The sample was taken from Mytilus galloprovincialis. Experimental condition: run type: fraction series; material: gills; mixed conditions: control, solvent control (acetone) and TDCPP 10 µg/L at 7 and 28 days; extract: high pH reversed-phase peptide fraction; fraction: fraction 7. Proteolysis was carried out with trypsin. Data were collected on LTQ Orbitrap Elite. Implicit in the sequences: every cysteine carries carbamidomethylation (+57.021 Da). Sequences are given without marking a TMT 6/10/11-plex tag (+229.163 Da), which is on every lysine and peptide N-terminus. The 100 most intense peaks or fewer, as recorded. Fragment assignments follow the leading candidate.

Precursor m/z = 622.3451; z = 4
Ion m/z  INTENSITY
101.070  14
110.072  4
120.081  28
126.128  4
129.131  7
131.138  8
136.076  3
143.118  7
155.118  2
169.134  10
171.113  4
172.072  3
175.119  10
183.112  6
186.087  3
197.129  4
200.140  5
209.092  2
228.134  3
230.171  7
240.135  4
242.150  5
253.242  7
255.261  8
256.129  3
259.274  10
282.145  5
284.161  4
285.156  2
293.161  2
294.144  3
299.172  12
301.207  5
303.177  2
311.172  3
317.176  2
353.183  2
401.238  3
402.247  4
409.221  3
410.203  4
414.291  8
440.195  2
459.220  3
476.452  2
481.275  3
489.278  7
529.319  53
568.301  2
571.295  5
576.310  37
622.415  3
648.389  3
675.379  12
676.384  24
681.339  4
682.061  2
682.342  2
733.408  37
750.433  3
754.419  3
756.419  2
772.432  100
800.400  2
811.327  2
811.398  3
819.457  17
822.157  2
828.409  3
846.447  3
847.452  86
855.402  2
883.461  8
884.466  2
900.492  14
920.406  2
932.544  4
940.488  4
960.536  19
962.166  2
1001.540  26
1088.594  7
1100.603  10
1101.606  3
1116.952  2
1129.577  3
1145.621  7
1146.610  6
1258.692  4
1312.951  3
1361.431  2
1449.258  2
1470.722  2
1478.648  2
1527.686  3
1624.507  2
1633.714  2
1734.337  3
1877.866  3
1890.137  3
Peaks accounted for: 175.119: y1 +R | 303.177: y2 +Q | 402.247: y3 +V | 489.278: y4 +S | 576.310: y5 +S | 675.379: y6 +V | 772.432: y7 +P | 900.492: y8 +Q | 1001.540: y9 +T | 1100.603: y10 +V | 301.207: b1 +A | 414.291: b2 +L | 529.319: b3 +D | 676.384: b4 +F | 733.408: b5 +G | 847.452: b6 +N | 960.536: b7 +L | 1088.594: b8 +Q | 1145.621: b9 +G | 1258.692: b10 +L | 754.419: y7-18 | 883.461: y8-17 | 648.389: a4 | 819.457: a6 | 932.544: a7 | 143.118: GL-28 internal | 169.134: PV-28 internal | 171.113: GL internal | 172.072: GN internal | 186.087: QG internal | 197.129: PV internal | 200.140: NL-28 internal | 228.134: NL internal | 242.150: LQ internal | 284.161: PVS internal | 285.156: GNL internal | 299.172: LQG internal | 101.070: imm. Q | 120.081: imm. F | 230.171: tag ion | 126.128: reporter | 129.131: reporter | 131.138: reporter | 884.466: y8-17 iso1 | 1101.606: y10 iso1
Possible sequences:
1) ALDFGNLQGLQVTQPVSSVQR (prob. 0.99)
PTMs: only the fixed ones; Theoretical neutral mass: 2485.3492 Da; Matched intensity: 79%; Cleavages seen: 20 of 20; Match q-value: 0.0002; Protein: Small ribosomal subunit protein eS17 (MGAL_10B054150, A0A8B6CSI5); Species: Mytilus galloprovincialis; Measured neutral mass: 2485.351 Da; Stretches of unproven order: none